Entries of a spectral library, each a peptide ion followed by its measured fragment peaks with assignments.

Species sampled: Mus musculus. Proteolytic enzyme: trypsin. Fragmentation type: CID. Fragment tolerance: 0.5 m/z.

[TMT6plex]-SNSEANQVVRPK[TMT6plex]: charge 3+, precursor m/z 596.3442
230.20   80
376.25   60 y1
431.23   38 b2
472.15   56
473.28   358 y2
480.72   136 b7^2
518.17   36 b3
530.26   47 b8^2
561.38   133
569.72   44
571.01   494 y8^2
575.59   249
578.25   48
579.30   41
582.31   41
584.44   47
586.26   66
587.49   87
590.44   534 p-H2O^3
591.40   42
612.31   108 y3-NH3
629.23   47 b4-H2O
647.19   180 b4
657.84   159 b10^2
678.78   80 y10^2
706.36   37 b11^2
711.40   150 y4-NH3
715.34   73
718.10   106
727.37   53
735.87   124 y11^2
779.43   227
806.55   144
808.05   100
810.35   38
815.17   999
816.20   625
816.92   493
832.28   57 b6
960.47   77 b7
Chance of being right: 0.99

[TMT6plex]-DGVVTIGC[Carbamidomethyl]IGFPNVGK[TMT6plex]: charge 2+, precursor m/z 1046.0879
345.14   131 b1
376.18   85 y1
402.10   90 b2
433.18   238 y2
473.27   118
501.10   194 b3
532.17   82 y3
600.20   317 b4
683.20   125 b5-H2O
701.20   419 b5
743.28   999 y5
744.33   133 y5 13C
796.22   317 y13^2 or b6-H2O
814.27   451 b6
871.21   228 b7
890.27   168 y6
947.31   455 y7
1015.07   68
1019.61   110
1024.21   70
1029.00   103
1031.36   225 b8
1033.40   71
1037.09   388 p-H2O^2
1060.39   198 y8
1144.41   350 b9
1201.38   161 b10
1220.20   151
1277.53   789 y10
1278.55   214 y10 13C
1320.44   74 a11
1348.52   716 b11
1349.42   206 b11 13C
1390.54   266 y11
1491.61   396 y12
1590.62   120 y13
1658.62   205 b14
1746.72   265 y15
1933.69   84
1936.65   69
Chance of being right: 0.99

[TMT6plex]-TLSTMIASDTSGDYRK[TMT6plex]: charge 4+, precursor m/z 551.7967
348.24   193
376.19   238 y1
434.36   177
437.55   116
438.81   702
443.21   114
448.20   112
474.35   878
477.67   153
481.22   117
501.30   218
516.61   128
517.68   274
519.74   134
523.13   115
525.11   221
528.27   247
530.18   217
536.33   129
537.23   119
538.57   377
539.70   655
542.81   598
545.50   120
546.86   110
576.36   159
585.80   316 y8^2
603.48   103
606.52   207
620.29   168
625.40   138
629.27   935 y9^2
638.35   179
639.38   323
655.74   335
664.85   999 y10^2
712.42   115
721.39   103 y11^2
746.27   156
763.14   308
Chance of being right: 0.99

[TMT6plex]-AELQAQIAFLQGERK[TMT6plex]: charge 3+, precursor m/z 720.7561
376.12   121 y1
430.17   148 b2
492.20   149 b7^2
513.46   107
527.68   98 b8^2
543.22   98 b3
553.91   83 y7^2
645.79   92 y9^2
671.34   213 b4
685.50   289
688.38   147
694.21   241
699.26   538
701.28   122
702.04   113
703.04   158
704.01   109
706.54   83
709.78   123 y10^2
711.61   324
714.82   302 p-H2O^3
742.05   97
745.18   101
746.23   175
752.99   101
799.88   93
809.30   136 y12^2
832.71   97
865.99   434 y13^2
870.17   148
892.98   129 b14^2
901.68   133
902.43   84
930.71   257 y14^2
966.00   218
983.72   90
993.07   144
994.69   123
1001.71   934
1003.19   999
Chance of being right: 0.99